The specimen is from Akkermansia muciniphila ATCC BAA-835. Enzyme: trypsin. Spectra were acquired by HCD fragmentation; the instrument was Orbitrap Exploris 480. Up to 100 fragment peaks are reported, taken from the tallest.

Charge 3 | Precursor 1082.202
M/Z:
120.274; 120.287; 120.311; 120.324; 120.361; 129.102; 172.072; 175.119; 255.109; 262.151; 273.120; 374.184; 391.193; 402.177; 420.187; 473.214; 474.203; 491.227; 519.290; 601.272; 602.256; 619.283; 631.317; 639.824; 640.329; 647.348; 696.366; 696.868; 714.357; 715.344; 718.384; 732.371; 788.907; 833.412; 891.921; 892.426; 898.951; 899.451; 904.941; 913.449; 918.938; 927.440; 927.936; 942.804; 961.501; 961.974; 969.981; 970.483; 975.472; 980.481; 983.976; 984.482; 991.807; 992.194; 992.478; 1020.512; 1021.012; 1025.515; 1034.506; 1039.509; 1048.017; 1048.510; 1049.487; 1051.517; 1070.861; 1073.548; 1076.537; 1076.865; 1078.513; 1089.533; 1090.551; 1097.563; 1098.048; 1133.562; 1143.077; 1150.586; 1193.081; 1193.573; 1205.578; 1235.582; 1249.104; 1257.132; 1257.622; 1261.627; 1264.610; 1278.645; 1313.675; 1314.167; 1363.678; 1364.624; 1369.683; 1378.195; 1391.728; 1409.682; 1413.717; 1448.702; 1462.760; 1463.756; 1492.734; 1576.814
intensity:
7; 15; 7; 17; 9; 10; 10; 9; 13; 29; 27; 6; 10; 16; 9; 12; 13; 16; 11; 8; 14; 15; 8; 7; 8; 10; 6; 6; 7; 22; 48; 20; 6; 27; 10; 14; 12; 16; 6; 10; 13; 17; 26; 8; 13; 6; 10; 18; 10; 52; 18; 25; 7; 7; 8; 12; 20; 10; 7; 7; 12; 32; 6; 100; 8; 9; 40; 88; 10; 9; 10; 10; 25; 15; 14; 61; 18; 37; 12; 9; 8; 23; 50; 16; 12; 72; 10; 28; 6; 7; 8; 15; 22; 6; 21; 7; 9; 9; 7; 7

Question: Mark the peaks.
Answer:
172.072 → b2
175.119 → y1
255.109 → b3-H2O
262.151 → y2
273.120 → b3
391.193 → y3
402.177 → b4-H2O
420.187 → b4
473.214 → b5-H2O
474.203 → b5-NH3
491.227 → b5
519.290 → y4
601.272 → b6-H2O
602.256 → b6-NH3
619.283 → b6
631.317 → y11-NH3 2+
639.824 → y11 2+
640.329 → y11 2+ M+1
647.348 → y5
696.366 → y12 2+
696.868 → y12 2+ M+1
714.357 → b7-H2O
715.344 → b7-NH3
718.384 → y6
732.371 → b7
788.907 → y14 2+
833.412 → y7
891.921 → b16 2+
892.426 → b16 2+ M+1
898.951 → y16 2+
899.451 → y16 2+ M+1
927.440 → b17 2+
927.936 → b17 2+ M+1
961.501 → b9
975.472 → b18-NH3 2+
980.481 → y8
983.976 → b18 2+
984.482 → b18 2+ M+1
1020.512 → y18 2+
1021.012 → y18 2+ M+1
1039.509 → b19-NH3 2+
1048.017 → b19 2+
1051.517 → y9
1076.537 → p-NH3 3+
1076.865 → p-NH3 3+ M+1
1090.551 → b10
1133.562 → y10-NH3
1150.586 → y10
1193.081 → y21 2+
1193.573 → y21 2+ M+1
1205.578 → b11
1257.132 → y22 2+
1261.627 → y11-NH3
1278.645 → y11
1313.675 → y23 2+
1314.167 → y23 2+ M+1
1391.728 → y12
1448.702 → b13
1462.760 → y13
1463.756 → y13 M+1
1576.814 → y14

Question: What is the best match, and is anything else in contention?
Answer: GNTFAQIKTEDKDGYNAIQVAFDAQKESR
Certainty: firm

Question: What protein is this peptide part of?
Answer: Large ribosomal subunit protein uL3 (rplC, B2UMU0), residues 33 to 61.

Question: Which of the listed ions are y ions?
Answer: y1, y2, y3, y4, y5, y6, y7, y8, y9, y10, y11, y12, y13, y14, y16, y18, y21, y22 and y23.